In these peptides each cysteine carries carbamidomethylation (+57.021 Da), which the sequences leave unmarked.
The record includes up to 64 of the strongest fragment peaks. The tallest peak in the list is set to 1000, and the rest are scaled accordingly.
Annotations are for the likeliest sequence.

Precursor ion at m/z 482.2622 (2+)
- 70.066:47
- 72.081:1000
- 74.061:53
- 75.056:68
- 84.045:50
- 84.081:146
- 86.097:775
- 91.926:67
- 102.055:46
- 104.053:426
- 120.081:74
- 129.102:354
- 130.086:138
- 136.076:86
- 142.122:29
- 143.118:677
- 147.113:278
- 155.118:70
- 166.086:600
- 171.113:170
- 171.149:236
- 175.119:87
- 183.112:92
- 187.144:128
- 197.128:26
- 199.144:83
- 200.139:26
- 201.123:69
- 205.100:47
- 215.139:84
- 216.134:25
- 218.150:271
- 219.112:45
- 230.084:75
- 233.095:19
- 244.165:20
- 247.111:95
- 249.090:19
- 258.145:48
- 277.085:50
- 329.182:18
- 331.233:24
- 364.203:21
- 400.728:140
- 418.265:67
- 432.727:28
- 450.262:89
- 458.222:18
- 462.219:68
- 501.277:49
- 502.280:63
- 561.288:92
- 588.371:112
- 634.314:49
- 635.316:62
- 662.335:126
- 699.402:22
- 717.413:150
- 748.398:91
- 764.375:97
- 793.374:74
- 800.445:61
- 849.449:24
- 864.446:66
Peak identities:
imm. V 72.081
imm. E-H2O 84.045
imm. K-NH3 84.081
imm. L/I 86.097
imm. E 102.055
imm. M 104.053
y(1)-H2O 129.102
y(1)-NH3 130.086
internal-GI-CO 143.118
y(1) 147.113
internal-GI 171.113
b(2)-CH4SO 183.112
y(2)-H2O 200.139
y(2)-NH3 201.123
y(2) 218.150
b(2) 247.111
internal-M[Oxidation]E-CO 249.090
internal-GIS 258.145
internal-M[Oxidation]E 277.085
y(3) 331.233
y(8)-CH4SO^2 400.728
y(4) 418.265
y(8)^2 432.727
prec-CH4SO^2 450.262
y(6) 588.371
y(7)-H2O 699.402
y(7) 717.413
y(8)-CH4SO 800.445
y(8) 864.446
ID: VM[Oxidation]EGISLAK (99%)
PTMs: oxidation on M2 | Elemental formula: C41H74N10O14S | Monoisotopic mass: 962.5107 Da | Share of listed intensity explained: 66% | Bond coverage: 7 of 8 | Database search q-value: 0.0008 | Precursor neutral mass: 962.510 Da | Stretches of unproven order: G4-I5

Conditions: The peptides result from digestion with trypsin. How were the spectra acquired? On Q Exactive, using HCD.